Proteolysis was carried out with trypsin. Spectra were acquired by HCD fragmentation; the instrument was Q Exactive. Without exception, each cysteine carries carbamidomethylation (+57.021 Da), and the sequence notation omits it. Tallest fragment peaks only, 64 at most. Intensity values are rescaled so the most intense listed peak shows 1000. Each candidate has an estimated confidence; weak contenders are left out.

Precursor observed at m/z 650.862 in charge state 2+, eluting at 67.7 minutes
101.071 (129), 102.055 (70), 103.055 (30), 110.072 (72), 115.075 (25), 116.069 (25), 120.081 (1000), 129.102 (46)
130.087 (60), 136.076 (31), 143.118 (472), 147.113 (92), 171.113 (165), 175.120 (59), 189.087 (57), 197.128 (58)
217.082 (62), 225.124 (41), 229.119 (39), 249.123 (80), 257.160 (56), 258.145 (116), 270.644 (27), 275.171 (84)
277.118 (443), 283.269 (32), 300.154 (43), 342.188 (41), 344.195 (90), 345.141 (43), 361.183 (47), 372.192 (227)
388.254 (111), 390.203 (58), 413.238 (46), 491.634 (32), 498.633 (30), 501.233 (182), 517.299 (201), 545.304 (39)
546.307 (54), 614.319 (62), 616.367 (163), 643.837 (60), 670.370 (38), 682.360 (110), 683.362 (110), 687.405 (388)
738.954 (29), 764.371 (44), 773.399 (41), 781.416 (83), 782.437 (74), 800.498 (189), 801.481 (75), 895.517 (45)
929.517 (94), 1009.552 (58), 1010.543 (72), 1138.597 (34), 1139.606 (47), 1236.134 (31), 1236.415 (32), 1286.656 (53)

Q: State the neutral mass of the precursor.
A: 1299.709 Da [(m/z − 1.00728) × 2].

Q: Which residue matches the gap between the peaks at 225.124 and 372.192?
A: The step is 147.068; phenylalanine (F) has residue mass 147.068 and matches it.

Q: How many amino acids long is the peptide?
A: Number of residues: 11.

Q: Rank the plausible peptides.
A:
#1 [Gln->pyro-Glu]-QLFELAVELQK [very strong]

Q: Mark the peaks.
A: 147.113 = y1 +K, 275.171 = y2 +Q, 388.254 = y3 +L, 517.299 = y4 +E, 616.367 = y5 +V, 687.405 = y6 +A, 800.498 = y7 +L, 225.124 = b2 +[Gln->pyro-Glu]-QL, 372.192 = b3 +F, 501.233 = b4 +E, 614.319 = b5 +L, 129.102 = y1-H2O, 130.087 = y1-NH3, 257.160 = y2-H2O, 258.145 = y2-NH3, 670.370 = y6-NH3, 197.128 = a2, 344.195 = a3, 143.118 = internal AV-CO, 171.113 = internal AV, 229.119 = internal VE, 249.123 = internal FE-CO, 277.118 = internal FE, 300.154 = internal AVE, 390.203 = internal LFE, 413.238 = internal ELAV, 101.071 = Q immonium, 102.055 = E immonium, 120.081 = F immonium

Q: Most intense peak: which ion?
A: For m/z 120.081, the assignment is F immonium: the immonium ion of phenylalanine.

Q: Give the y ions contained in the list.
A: y1, y2, y3, y4, y5, y6 and y7.

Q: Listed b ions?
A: b2, b3, b4 and b5.